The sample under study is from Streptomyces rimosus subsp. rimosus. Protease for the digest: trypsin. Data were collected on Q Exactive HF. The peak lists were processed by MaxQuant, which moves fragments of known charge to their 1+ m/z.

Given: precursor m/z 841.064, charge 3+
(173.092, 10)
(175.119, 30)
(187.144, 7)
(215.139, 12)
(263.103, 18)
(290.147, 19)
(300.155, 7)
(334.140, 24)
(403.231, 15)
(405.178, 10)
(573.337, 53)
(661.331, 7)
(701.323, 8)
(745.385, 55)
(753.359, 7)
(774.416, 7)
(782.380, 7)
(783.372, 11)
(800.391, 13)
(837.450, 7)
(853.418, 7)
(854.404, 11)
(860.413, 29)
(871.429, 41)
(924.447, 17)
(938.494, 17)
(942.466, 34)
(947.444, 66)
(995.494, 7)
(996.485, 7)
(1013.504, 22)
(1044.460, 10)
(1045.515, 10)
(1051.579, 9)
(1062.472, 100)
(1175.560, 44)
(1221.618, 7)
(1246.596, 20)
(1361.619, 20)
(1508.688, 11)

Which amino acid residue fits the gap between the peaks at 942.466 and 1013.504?
Peak-to-peak difference 71.038; matches alanine (A), residue mass 71.037.

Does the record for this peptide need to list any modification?
No modifications to list.

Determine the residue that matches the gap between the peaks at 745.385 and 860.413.
A residue mass of 115.027, that of aspartate (D), matches the observed gap of 115.028.

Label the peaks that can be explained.
175.119 y1 +R; 290.147 y2 +D; 403.231 y3 +I; 573.337 y5 +GL; 745.385 y7 +GD; 860.413 y8 +D; 947.444 y9 +S; 1062.472 y10 +D; 1175.560 y11 +L; 1246.596 y12 +A; 1361.619 y13 +D; 1508.688 y14 +F; 173.092 b2 +TA; 701.323 b9; 800.391 b10 +V; 871.429 b11 +A; 942.466 b12 +A; 1013.504 b13 +A; 1044.460 y10-H2O; 782.380 b10-H2O; 783.372 b10-NH3; 853.418 b11-H2O; 854.404 b11-NH3; 924.447 b12-H2O; 995.494 b13-H2O; 996.485 b13-NH3; 263.103 int. FD; 300.155 int. DAL; 334.140 int. AFD; 405.178 int. AAFD

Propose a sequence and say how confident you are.
1. TAAGNAGTGVAAAFDALDSDGDGLIDR | 99%

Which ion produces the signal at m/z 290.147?
mz=290.147; ion=y2; description=the last 2 residues (DR), charge 1+

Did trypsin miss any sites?
None were missed.